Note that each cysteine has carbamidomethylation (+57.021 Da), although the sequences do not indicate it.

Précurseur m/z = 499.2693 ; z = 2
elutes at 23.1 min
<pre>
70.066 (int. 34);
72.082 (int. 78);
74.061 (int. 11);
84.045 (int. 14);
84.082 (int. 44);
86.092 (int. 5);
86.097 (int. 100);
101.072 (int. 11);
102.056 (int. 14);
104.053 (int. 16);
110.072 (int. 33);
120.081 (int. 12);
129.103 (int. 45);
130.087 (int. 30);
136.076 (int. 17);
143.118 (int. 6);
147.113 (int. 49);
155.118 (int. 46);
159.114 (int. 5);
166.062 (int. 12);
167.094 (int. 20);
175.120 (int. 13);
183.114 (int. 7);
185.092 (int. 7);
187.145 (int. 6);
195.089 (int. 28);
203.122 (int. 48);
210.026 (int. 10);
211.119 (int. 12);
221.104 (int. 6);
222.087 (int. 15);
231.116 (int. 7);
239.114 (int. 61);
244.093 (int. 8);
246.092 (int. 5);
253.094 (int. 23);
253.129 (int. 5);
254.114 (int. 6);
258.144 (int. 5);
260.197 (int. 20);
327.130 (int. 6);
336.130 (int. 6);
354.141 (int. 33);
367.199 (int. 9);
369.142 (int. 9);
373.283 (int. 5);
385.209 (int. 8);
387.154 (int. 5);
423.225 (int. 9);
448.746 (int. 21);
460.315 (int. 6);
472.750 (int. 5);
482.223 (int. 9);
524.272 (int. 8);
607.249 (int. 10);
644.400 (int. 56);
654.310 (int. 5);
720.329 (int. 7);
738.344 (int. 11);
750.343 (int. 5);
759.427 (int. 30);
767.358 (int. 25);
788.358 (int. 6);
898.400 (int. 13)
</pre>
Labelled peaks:
147.113 y1
260.197 y2
373.283 y3
460.315 y4
644.400 y6
759.427 y7
448.746 y8 2+
239.114 b2
354.141 b3
738.344 b7
129.103 y1-H2O
130.087 y1-NH3
221.104 b2-H2O
336.130 b3-H2O
607.249 b6-H2O
720.329 b7-H2O
74.061 a1
211.119 a2
185.092 internal PS
253.094 internal HD
385.209 internal PSSI
387.154 internal DPSS
70.066 immonium P
84.082 immonium K-NH3
86.097 immonium L/I
110.072 immonium H
Suggested sequence: THDPSSILK [0.99]
Precursor mass error: +0.0 ppm | Share of listed intensity explained: 56% | Bond coverage: 7 of 8 | Species: Gibberella zeae | Observed mass: 996.524 Da
Probable second peptide in the scan: VMNETFEK/2 at m/z 499.24, with b2 231.116, y3 423.225, y4 524.272, y6 767.358, y7 898.400

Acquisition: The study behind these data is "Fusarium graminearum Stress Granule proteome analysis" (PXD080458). Species of origin: Fusarium graminearum. Proteins were cut into peptides with trypsin. Instrument = Q Exactive.